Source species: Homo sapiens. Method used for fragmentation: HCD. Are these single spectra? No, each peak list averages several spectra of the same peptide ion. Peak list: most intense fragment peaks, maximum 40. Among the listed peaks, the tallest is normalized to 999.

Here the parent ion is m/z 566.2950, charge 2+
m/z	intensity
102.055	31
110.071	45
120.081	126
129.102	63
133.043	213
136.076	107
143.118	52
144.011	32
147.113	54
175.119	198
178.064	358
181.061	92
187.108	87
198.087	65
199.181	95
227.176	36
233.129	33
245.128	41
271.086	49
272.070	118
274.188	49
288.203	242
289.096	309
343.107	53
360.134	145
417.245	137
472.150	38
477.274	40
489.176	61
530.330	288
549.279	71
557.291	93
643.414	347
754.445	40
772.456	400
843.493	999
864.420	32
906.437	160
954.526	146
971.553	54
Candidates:
1) C(+57.02)QAEIIELR, confident, 99%
Calculated monoisotopic mass: 1130.5754 Da; Matched intensity: 74%; Backbone bonds with an ion: 8 of 8; Order not shown by the fragments: none
What each peak is:
102.055	31	Imm-E
110.071	45	?
120.081	126	?
129.102	63	?
133.043	213	a1
136.076	107	?
143.118	52	?
144.011	32	?
147.113	54	?
175.119	198	y1
178.064	358	?
181.061	92	?
187.108	87	?
198.087	65	?
199.181	95	int(II-CO)
227.176	36	int(II)
233.129	33	?
245.128	41	?
271.086	49	b2-H2O
272.070	118	b2-NH3
274.188	49	?
288.203	242	y2
289.096	309	b2
343.107	53	b3-NH3
360.134	145	b3
417.245	137	y3
472.150	38	b4-NH3
477.274	40	y8-H2O++
489.176	61	b4
530.330	288	y4
549.279	71	?
557.291	93	precursor-H2O++
643.414	347	y5
754.445	40	y6-H2O
772.456	400	y6
843.493	999	y7
864.420	32	?
906.437	160	?
954.526	146	y8-NH3
971.553	54	y8